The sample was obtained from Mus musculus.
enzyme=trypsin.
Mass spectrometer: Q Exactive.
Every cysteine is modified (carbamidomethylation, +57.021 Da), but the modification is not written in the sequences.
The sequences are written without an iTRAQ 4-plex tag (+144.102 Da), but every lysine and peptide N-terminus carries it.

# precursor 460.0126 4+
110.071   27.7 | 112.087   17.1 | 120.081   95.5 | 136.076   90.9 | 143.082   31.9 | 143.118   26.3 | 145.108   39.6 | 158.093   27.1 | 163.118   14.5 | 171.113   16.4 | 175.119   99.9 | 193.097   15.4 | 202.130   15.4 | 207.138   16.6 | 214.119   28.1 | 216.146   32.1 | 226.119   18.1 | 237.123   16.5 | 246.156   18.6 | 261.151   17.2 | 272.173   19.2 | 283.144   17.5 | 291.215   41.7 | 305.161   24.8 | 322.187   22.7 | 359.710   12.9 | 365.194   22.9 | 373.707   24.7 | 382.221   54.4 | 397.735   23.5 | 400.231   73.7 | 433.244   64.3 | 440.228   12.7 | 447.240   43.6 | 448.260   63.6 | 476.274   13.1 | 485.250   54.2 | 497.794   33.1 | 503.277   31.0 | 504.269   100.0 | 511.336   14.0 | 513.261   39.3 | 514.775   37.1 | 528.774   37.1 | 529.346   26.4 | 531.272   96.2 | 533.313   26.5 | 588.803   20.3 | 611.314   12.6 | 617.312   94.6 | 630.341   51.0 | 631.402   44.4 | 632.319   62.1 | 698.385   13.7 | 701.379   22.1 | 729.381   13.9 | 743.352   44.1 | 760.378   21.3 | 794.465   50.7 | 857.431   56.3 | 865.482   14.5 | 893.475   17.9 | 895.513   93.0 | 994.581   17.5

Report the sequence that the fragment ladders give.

Precursor m/z = 460.0126, charge = 4+, neutral mass = 1836.021 Da.

y ladder (C-terminus first), start = water + proton (19.018):
y1 175.119: +156.101 = R
y2 272.173: +97.054 = P
y4 631.402: +359.229 = a gap (could be K(+144.10) + S, in either order)
y5 794.465: +163.063 = Y
y6 895.513: +101.048 = T
y7 994.581: +99.068 = V
Subtracting the last y ion from MH+: 842.45 = a gap of unknown composition

Take a proton (1.007) as the start and read the b series from the N-terminus:
b1 216.146: +215.139 = A with the terminal +144.10
b3 400.231: +184.085 = a gap (could be P + S, in either order)
b4 531.272: +131.041 = M
b5 630.341: +99.069 = V
b6 701.379: +71.038 = A

b 701.379 plus y 994.581 differs from the neutral mass plus two protons by 142.08 = a gap consistent with A + A

What the steps support is A[184.085 Da]MVA[142.08 Da]VTY[359.229 Da]PR; they leave the rest open.

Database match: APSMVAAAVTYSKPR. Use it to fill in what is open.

- PS: calculated 184.085, observed 184.085
- AA: calculated 142.074, observed 142.08
- SK[iTRAQ4plex]: calculated 359.229, observed 359.229
Total: 1836.017 Da calculated, 1836.021 Da from the precursor.

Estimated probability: 99%
Labelled peaks: 112.087 (Imm-R-17); 136.076 (Imm-Y); 143.082 (internal AA); 143.118 (internal VA-28); 145.108 (intact tag); 158.093 (y1-17); 171.113 (internal VA); 175.119 (y1); 214.119 (internal AAA); 216.146 (b1); 272.173 (y2); 382.221 (b3-18); 397.735 (y5^2); 400.231 (b3); 448.260 (y6^2); 497.794 (y7^2); 503.277 (a4); 513.261 (b4-18); 531.272 (b4); 533.313 (y8^2); 630.341 (b5); 631.402 (y4); 701.379 (b6); 794.465 (y5); 895.513 (y6); 994.581 (y7)